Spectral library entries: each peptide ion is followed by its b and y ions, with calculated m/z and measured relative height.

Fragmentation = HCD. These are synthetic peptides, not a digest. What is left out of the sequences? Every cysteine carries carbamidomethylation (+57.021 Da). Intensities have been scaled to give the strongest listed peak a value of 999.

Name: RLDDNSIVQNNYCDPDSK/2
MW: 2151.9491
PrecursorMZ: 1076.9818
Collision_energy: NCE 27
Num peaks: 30
147.113 30 y(1)
234.145 380 y(2)
270.192 20 b(2)
349.172 20 y(3)
385.219 110 b(3)
446.225 999 y(4)
500.246 250 b(4)
561.251 100 y(5)
614.289 20 b(5)
635.313 20 b(11)^2
701.321 20 b(6)
721.282 100 y(6)
814.405 160 b(7)
884.345 80 y(7)
913.474 270 b(8)
960.413 50 b(16)^2
998.388 70 y(8)
1041.532 150 b(9)
1112.431 90 y(9)
1155.575 80 b(10)
1240.490 120 y(10)
1269.618 80 b(11)
1339.558 120 y(11)
1432.682 140 b(12)
1452.642 20 y(12)
1592.712 110 b(13)
1653.717 120 y(14)
1707.739 969 b(14)
1768.744 60 y(15)
1919.819 230 b(16)

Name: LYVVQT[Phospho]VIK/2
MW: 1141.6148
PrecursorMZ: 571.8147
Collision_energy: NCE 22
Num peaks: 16
147.113 50 y(1)
260.197 20 y(2)
277.155 649 b(2)
359.265 10 y(3)
376.223 200 b(3)
433.741 90 y(7)^2
475.292 50 b(4)
515.273 90 y(8)^2
540.279 40 y(4)
603.350 20 b(5)
668.338 130 y(5)
767.406 410 y(6)
866.475 999 y(7)
883.432 10 b(7)
996.517 20 b(8)
1029.538 100 y(8)

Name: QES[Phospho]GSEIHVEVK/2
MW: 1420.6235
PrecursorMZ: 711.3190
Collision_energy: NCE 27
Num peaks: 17
147.113 529 y(1)
246.181 959 y(2)
258.108 250 b(2)
375.224 619 y(3)
425.107 100 b(3)
470.759 100 y(8)^2
474.292 480 y(4)
499.269 200 y(9)^2
582.768 130 y(10)^2
588.732 90 b(10)^2
611.351 999 y(5)
638.266 150 b(11)^2
724.435 450 y(6)
853.478 310 y(7)
940.510 160 y(8)
997.531 370 y(9)
1164.530 230 y(10)

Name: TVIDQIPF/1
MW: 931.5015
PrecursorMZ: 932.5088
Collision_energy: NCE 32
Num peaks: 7
201.123 999 b(2)
263.139 836 y(2)
314.207 527 b(3)
376.223 91 y(3)
429.234 490 b(4)
557.293 926 b(5)
670.377 509 b(6)

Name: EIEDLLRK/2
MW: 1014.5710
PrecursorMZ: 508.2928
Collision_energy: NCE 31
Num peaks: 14
147.113 110 y(1)
243.134 180 b(2)
265.195 70 y(4)^2
303.214 150 y(2)
322.708 60 y(5)^2
387.229 180 y(6)^2
416.298 230 y(3)
443.771 130 y(7)^2
487.203 20 b(4)
529.382 370 y(4)
644.409 529 y(5)
773.452 999 y(6)
869.473 70 b(7)
886.536 30 y(7)

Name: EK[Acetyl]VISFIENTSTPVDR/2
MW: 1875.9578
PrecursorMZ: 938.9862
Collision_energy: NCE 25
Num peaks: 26
175.119 70 y(1)
290.146 90 y(2)
300.155 410 b(2)
399.224 599 b(3)
486.267 829 y(4)
512.308 210 b(4)
587.315 170 y(5)
599.340 70 b(5)
674.347 190 y(6)
739.878 10 y(13)^2
746.408 110 b(6)
775.394 140 y(7)
789.412 10 y(14)^2
859.492 100 b(7)
874.465 10 y(15)^2
889.437 290 y(8)
988.535 50 b(8)
1018.480 659 y(9)
1102.578 30 b(9)
1131.564 539 y(10)
1203.626 80 b(10)
1278.632 420 y(11)
1365.664 999 y(12)
1391.705 30 b(12)
1478.749 529 y(13)
1577.817 260 y(14)

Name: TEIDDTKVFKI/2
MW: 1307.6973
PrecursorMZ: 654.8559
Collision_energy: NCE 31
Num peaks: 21
132.102 30 y(1)
231.098 999 b(2)
260.197 180 y(2)
344.182 30 b(3)
368.242 20 y(6)^2
407.265 90 y(3)
425.755 20 y(7)^2
459.209 30 b(4)
483.269 50 y(8)^2
506.334 50 y(4)
539.811 150 y(9)^2
574.235 20 b(5)
634.429 40 y(5)
675.283 30 b(6)
735.476 120 y(6)
803.378 30 b(7)
850.503 130 y(7)
902.447 90 b(8)
965.530 410 y(8)
1049.515 70 b(9)
1078.614 410 y(9)

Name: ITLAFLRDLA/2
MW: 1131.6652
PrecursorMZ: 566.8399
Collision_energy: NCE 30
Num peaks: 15
203.139 30 y(2)
215.139 549 b(2)
328.223 70 b(3)
367.713 50 y(6)^2
399.260 60 b(4)
459.774 30 y(8)^2
474.267 130 y(4)
510.298 20 y(9)^2
587.351 260 y(5)
734.420 739 y(6)
805.457 909 y(7)
815.514 30 b(7)
918.541 999 y(8)
930.541 110 b(8)
1019.588 390 y(9)

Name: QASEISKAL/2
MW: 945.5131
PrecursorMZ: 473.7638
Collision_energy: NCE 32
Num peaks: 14
132.102 500 y(1)
200.103 310 b(2)
203.139 440 y(2)
266.179 30 y(5)^2
287.135 60 b(3)
331.234 450 y(3)
374.216 30 y(7)^2
408.217 170 b(8)^2
418.266 999 y(4)
531.350 629 y(5)
660.393 170 y(6)
747.425 380 y(7)
815.426 30 b(8)
818.462 70 y(8)

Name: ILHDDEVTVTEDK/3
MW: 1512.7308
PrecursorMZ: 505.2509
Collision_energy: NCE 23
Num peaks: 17
147.113 97 y(1)
246.619 24 y(4)^2
262.140 146 y(2)
296.153 122 y(5)^2
346.677 219 y(6)^2
362.169 122 b(6)^2
364.234 24 b(3)
391.182 97 y(3)
411.703 97 b(7)^2
462.227 146 b(8)^2
492.230 999 y(4)
591.298 585 y(5)
594.288 49 b(5)
692.346 804 y(6)
723.331 634 b(6)
822.399 268 b(7)
923.447 73 b(8)

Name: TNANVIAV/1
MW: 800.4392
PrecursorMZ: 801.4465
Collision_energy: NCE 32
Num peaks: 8
189.123 30 y(2)
216.098 360 b(2)
287.135 350 b(3)
302.207 20 y(3)
401.178 699 b(4)
500.246 999 b(5)
613.330 190 b(6)
684.367 50 b(7)